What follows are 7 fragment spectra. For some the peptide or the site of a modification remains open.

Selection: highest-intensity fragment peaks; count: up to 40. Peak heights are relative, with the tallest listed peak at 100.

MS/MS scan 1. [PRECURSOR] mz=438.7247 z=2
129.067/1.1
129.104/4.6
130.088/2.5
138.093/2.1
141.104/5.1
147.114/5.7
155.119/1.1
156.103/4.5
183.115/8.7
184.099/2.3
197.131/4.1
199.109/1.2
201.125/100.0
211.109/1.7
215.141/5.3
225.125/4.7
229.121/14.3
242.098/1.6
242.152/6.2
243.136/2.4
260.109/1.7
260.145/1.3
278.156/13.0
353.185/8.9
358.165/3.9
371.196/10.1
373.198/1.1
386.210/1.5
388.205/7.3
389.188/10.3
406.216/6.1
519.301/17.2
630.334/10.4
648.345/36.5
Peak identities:
y1 +K	147.114
y2 +M	278.156
y3 +Q	406.216
y4 +I	519.301
y5 +E	648.345
b2 +DL	229.121
b3 +E	358.165
y1-H2O	129.104
y1-NH3	130.088
y2-H2O	260.145
y3-H2O	388.205
y3-NH3	389.188
y5-H2O	630.334
b2-H2O	211.109
a2	201.125
internal-LE-CO	215.141
internal-LE-H2O	225.125
internal-IQ	242.152
internal-LE	243.136
internal-QM	260.109
internal-EIQ-H2O	353.185
internal-EIQ	371.196
Possible peptides:
  DLEIQMK - 90%
Calculated mass: 875.4423 Da | Precursor error: -8.4 ppm | Bond coverage: 5 of 6

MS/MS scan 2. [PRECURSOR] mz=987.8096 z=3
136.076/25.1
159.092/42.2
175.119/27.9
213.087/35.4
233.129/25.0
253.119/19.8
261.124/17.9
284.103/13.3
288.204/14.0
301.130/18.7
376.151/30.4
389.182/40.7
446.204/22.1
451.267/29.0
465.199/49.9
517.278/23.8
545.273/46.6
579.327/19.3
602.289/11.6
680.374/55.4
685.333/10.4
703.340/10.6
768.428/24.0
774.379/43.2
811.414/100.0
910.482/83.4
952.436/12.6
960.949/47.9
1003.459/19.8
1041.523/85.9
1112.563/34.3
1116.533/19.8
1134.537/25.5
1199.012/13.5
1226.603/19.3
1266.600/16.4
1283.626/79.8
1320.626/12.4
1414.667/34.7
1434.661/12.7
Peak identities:
y1 +R	175.119
y2 +I	288.204
y3 +Y	451.267
y4 +Q	579.327
y5 +T	680.374
y6 +M	811.414
y7 +V	910.482
y8 +M	1041.523
y9 +A	1112.563
y10 +N	1226.603
y11 +G	1283.626
y12 +M	1414.667
b2 +PY	261.124
b3 +Q	389.182
b4 +G	446.204
b5 +V	545.273
b6 +G	602.289
b7 +T	703.340
b12	1134.537
b13 +W	1320.626
b14 +N	1434.661
y11-NH3	1266.600
b7-H2O	685.333
b12-H2O	1116.533
a2	233.129
a5	517.278
internal-WN	301.130
imm Y	136.076
imm W	159.092
Possible peptides:
  PYQGVGTGSSSLWNLMGNAMVMTQYIR - 99%
Calculated mass: 2960.3983 Da | Precursor error: +2.9 ppm | Bond coverage: 21 of 26

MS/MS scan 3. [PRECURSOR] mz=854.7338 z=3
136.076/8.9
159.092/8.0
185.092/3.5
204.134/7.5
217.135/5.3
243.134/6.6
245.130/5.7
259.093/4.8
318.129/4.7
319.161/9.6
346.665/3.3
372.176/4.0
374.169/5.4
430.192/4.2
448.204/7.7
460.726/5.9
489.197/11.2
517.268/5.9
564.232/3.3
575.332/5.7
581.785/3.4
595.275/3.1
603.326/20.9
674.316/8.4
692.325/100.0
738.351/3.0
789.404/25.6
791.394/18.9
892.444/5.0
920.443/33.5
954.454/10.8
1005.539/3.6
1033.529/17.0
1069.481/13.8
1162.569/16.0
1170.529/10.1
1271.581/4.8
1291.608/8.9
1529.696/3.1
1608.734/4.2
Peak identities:
y2 +GK	204.134
y3 +D	319.161
y4 +E	448.204
y5 +F	595.275
y6 +P	692.325
y6++	346.665
y7 +V	791.394
y8 +Y	954.454
y9 +D	1069.481
y10 +T	1170.529
y11 +T	1271.581
b5	603.326
b6 +W	789.404
b7 +M	920.443
b7++	460.726
b8 +L	1033.529
b8++	517.268
b9 +E	1162.569
b9++	581.785
b10 +E	1291.608
b13 +TTD	1608.734
y4-H2O	430.192
y6-H2O	674.316
b12-H2O++	738.351
a5	575.332
a7	892.444
a8	1005.539
internal-ML-CO	217.135
internal-LE	243.134
internal-ML	245.130
internal-EE	259.093
internal-WM	318.129
internal-LEE	372.176
internal-PFE	374.169
internal-PFED	489.197
imm Y	136.076
imm W	159.092
Possible peptides:
  REFGIWMLEETTDYVPFEDGK - 99%
Calculated mass: 2561.1784 Da | Precursor error: +0.4 ppm | Bond coverage: 15 of 20

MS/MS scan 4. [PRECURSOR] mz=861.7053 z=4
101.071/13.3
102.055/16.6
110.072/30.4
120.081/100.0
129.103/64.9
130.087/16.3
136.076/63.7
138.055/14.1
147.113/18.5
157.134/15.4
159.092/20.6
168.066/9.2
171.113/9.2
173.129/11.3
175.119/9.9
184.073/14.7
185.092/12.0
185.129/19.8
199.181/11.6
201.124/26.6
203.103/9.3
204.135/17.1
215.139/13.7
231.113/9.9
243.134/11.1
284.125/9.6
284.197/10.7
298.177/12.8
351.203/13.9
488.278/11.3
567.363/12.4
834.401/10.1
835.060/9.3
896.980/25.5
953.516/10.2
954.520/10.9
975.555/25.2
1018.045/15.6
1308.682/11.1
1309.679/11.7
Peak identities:
y1 +K	147.113
y2 +G	204.135
y3 +F	351.203
y9	975.555
y12 +GFE	1308.682
y17++	896.980
y18++ +I	953.516
y19++ +E	1018.045
b2 +TT	203.103
b5 +LTA	488.278
y1-H2O	129.103
y1-NH3	130.087
b2-H2O	185.092
b3-H2O	298.177
internal-IGL	284.197
imm E	102.055
imm F	120.081
y12 13C	1309.679
Possible peptides:
  TTLTAFGFASADLIEIGLEGKGFEPTLEALFGK - 90%
Calculated mass: 3442.7912 Da | Precursor error: +0.3 ppm | Bond coverage: 10 of 32

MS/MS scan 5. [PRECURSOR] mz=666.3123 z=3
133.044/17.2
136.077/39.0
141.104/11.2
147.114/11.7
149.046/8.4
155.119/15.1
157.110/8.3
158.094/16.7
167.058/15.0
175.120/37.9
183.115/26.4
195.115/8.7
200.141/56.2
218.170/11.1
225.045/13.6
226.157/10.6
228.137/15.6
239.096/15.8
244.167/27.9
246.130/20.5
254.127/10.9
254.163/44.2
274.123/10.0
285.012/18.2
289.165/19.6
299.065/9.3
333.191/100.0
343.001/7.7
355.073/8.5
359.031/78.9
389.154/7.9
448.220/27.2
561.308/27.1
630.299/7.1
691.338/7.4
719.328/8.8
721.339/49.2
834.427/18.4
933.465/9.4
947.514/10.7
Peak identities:
y1 +R	175.120
y3 +GT	333.191
y4 +D	448.220
y5 +L	561.308
y6 +C(cam)	721.339
y7 +L	834.427
y8 +L	947.514
y1-H2O	157.110
y1-NH3	158.094
b10-NH3++	630.299
internal-C(cam)LD	389.154
imm C(cam)	133.044
imm Y	136.077
Possible peptides:
  (carb)-N(deam)LNEKDYELLC(cam)LDGTR - 40%
  (carb)-NLN(deam)EKDYELLC(cam)LDGTR - 40%
  (carb)-NLNEKDYELLC(cam)LDGTR as its M+1 isotope - 10%

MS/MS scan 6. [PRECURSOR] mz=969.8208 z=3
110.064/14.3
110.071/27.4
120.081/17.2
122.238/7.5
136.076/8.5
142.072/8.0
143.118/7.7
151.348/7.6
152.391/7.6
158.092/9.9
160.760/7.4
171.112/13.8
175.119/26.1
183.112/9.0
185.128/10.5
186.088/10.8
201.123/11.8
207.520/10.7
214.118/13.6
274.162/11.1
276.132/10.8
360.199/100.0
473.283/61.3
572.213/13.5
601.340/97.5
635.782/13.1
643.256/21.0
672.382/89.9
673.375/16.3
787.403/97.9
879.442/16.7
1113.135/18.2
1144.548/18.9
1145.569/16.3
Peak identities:
y1 +R	175.119
y3 +GQ	360.199
y4 +I	473.283
y6 +GA	601.340
y7 +A	672.382
y8 +D	787.403
y11 +EDI	1144.548
b2 +VA	171.112
y1-NH3	158.092
a2	143.118
internal-AI	185.128
internal-QG	186.088
internal-VN	214.118
internal-FQ	276.132
imm F	120.081
Possible peptides:
  VAEFFQGVDVIVNASSVEDIDAGAIGQR as its M+1 isotope - 85%
Calculated mass: 2905.4458 Da | Bond coverage: 8 of 27

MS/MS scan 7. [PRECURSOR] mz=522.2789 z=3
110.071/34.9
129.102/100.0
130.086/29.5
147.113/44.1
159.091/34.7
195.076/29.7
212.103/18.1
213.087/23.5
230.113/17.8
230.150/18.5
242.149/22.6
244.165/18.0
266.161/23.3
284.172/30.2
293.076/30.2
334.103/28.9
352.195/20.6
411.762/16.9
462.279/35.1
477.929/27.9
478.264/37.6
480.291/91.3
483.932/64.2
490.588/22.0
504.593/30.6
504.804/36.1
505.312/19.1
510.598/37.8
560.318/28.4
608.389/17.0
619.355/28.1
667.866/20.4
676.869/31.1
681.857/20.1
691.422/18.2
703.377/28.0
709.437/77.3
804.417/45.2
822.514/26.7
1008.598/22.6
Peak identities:
y1 +K	147.113
y2 +H	284.172
y4 +PV	480.291
y5 +K	608.389
y6 +T	709.437
y7 +I	822.514
y7++	411.762
y8 +W	1008.598
y8++	504.804
y10++ +TQ	619.355
y11++ +D	676.869
y12+++ +P	483.932
b2 +NP	212.103
y1-H2O	129.102
y1-NH3	130.086
y2-H2O	266.161
y4-H2O	462.279
y6-H2O	691.422
y9-NH3++	560.318
y11-H2O++	667.866
b2-NH3	195.076
internal-PD	213.087
internal-TQ	230.113
internal-TK	230.150
imm H	110.071
imm W	159.091
Possible peptides:
  NPDTQWITKPVHK as its M+1 isotope - 90%
Calculated mass: 1562.8205 Da | Bond coverage: 10 of 12

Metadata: Sampled organism(s): Homo sapiens. Proteins were subjected to digestion with trypsin. Acquired with HCD fragmentation.